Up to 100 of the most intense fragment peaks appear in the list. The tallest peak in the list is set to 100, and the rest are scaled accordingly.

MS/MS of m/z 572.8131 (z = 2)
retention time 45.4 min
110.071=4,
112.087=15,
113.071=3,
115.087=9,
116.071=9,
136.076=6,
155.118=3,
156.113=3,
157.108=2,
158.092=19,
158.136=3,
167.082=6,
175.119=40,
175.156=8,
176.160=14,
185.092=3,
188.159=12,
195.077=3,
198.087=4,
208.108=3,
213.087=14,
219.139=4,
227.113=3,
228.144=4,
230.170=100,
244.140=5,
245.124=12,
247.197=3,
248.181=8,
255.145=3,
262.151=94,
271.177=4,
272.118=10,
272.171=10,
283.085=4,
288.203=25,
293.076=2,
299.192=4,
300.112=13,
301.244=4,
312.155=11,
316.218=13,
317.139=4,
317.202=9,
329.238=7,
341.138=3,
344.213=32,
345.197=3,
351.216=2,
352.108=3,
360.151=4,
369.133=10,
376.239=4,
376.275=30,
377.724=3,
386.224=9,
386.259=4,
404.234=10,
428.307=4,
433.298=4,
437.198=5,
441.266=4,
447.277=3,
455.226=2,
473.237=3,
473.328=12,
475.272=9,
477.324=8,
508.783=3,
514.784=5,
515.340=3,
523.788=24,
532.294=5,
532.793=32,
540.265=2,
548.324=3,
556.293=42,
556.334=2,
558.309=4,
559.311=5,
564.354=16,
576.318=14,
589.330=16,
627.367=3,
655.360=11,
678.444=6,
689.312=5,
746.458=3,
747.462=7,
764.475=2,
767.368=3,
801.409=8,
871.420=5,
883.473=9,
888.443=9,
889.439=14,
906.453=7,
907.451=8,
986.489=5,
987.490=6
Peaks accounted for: imm R-NH3 at 112.087 | y1-H2O at 157.108 | y1-NH3 at 158.092 | y1 at 175.119 | tag ion at 230.170 | y2-H2O at 244.140 | y2-NH3 at 245.124 | y2 at 262.151 | internal PDV at 312.155 | a1 at 316.218 | b1 at 344.213 | y3-NH3 at 360.151 | b2 at 441.266 | y4-NH3 at 473.237 | internal PDVLD at 540.265 | b3 at 556.293 | y5 at 589.330 | a4 at 627.367 | b4 at 655.360 | y7 at 801.409 | b6 at 883.473
Best match: (+229.16)-NPDVLDSR, probability 0.99
PTMs: a TMT 6/10/11-plex tag on the N-terminus | Elemental formula: C45[13C]4H82N13[15N]O17 | Intensity explained: 45% | Protein match: Biorientation of chromosomes in cell division protein 1-like 1 (BOD1L1, Q8NFC6) | Location: 2787-2794 | Measured neutral mass: 1143.612 Da | Termini: one end was not made by the enzyme | Order not shown by the fragments: L5-D6

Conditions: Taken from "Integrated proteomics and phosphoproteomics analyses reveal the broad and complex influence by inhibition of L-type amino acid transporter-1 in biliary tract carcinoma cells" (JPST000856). Organism: Homo sapiens. The sample: strain: KKU-213; material: biliary tract cancer cells; extract: IMAC phosphopeptide enrichment. Digestion protease: trypsin. MS used: Q Exactive.